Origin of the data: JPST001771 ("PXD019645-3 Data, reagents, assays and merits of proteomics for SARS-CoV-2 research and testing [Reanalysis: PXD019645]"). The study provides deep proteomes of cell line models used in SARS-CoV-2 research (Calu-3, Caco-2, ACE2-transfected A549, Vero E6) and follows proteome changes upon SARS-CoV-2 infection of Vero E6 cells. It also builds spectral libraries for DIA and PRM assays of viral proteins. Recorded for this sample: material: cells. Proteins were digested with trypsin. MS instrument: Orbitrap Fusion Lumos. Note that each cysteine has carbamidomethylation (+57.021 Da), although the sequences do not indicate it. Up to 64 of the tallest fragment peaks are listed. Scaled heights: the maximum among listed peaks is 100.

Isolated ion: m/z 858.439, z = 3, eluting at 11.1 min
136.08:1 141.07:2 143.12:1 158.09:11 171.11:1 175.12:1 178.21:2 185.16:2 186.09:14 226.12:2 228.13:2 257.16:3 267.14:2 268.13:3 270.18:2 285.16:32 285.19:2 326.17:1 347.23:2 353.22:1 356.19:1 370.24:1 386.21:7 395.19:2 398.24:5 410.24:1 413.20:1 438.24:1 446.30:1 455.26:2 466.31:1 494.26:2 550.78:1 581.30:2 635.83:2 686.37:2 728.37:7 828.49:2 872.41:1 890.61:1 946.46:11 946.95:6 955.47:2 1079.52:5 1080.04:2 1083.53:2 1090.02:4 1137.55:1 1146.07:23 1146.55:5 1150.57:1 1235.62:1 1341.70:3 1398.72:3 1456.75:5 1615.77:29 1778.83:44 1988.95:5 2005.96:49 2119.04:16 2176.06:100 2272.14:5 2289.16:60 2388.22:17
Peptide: NAVIGLNLYCGGAGLGAGSGGATRPGGR
How sure: secure
PTMs: only the fixed ones
Chemical formula: C107H177N37O35S
Matched intensity: 85%
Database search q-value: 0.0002
Measured neutral mass: 2572.295 Da
Marked peaks:
ion	m/z
Imm-Y	136.08
int AV-CO	143.12
a(2)	158.09
int AV	171.11
y(1)	175.12
b(2)	186.09
int LN	228.13
a(3)	257.16
b(3)-H2O	267.14
b(3)-NH3	268.13
int VIG	270.18
b(3)	285.16
a(4)	370.24
y(4)	386.21
b(4)	398.24
b(5)-NH3	438.24
b(5)	455.26
y(13)(2+)	550.78
y(15)(2+)	635.83
y(18)(2+)	728.37
y(21)(2+)	946.46
y(11)-NH3	955.47
y(24)-H2O(2+)	1079.52
y(13)-NH3	1083.53
y(16)	1341.70
y(17)	1398.72
y(19)	1615.77
y(20)	1778.83
y(22)-NH3	1988.95
y(22)	2005.96
y(23)	2119.04
y(24)	2176.06
y(25)-NH3	2272.14
y(25)	2289.16
y(26)	2388.22